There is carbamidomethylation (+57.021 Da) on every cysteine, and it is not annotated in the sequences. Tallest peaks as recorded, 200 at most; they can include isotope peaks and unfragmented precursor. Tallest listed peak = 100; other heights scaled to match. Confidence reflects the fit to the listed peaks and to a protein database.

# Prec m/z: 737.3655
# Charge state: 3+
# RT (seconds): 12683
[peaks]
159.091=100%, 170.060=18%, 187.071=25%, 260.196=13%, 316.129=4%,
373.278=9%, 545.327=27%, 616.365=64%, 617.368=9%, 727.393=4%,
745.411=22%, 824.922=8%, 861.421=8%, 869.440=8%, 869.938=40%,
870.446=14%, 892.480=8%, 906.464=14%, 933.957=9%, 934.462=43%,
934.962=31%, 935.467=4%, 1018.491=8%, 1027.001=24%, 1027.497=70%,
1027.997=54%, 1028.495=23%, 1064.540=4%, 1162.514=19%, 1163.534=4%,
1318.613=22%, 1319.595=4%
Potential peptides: {"GVWEFRLEEGDFQ[Deamidated]AGDLIK": "99%"}
Formula: C101H148N24O32; Calculated mass: 2209.0691 Da; Cleavages seen: 10 of 18; Observed mass: 2209.075 Da
What each peak is: 159.091 -> Imm-W, 187.071 -> int(EG), 260.196 -> y2, 316.129 -> int(WE), 373.278 -> y3, 545.327 -> y5, 616.365 -> y6, 617.368 -> y6 isotope, 727.393 -> y7-H2O, 745.411 -> y7, 861.421 -> y15-NH3²⁺, 869.938 -> y15²⁺, 870.446 -> y15²⁺ isotope, 892.480 -> y8, 934.462 -> y16²⁺, 934.962 -> y16²⁺ isotope, 935.467 -> y16²⁺ 2nd isotope, 1018.491 -> y17-H2O²⁺, 1027.497 -> y17²⁺, 1027.997 -> y17²⁺ isotope, 1028.495 -> y17²⁺ 2nd isotope, 1064.540 -> y10, 1318.613 -> b11

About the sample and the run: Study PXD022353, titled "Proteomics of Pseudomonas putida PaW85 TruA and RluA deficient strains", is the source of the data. The sample is from Pseudomonas putida KT2440. Protease: trypsin. Tandem mass spectra were obtained on LTQ Orbitrap XL.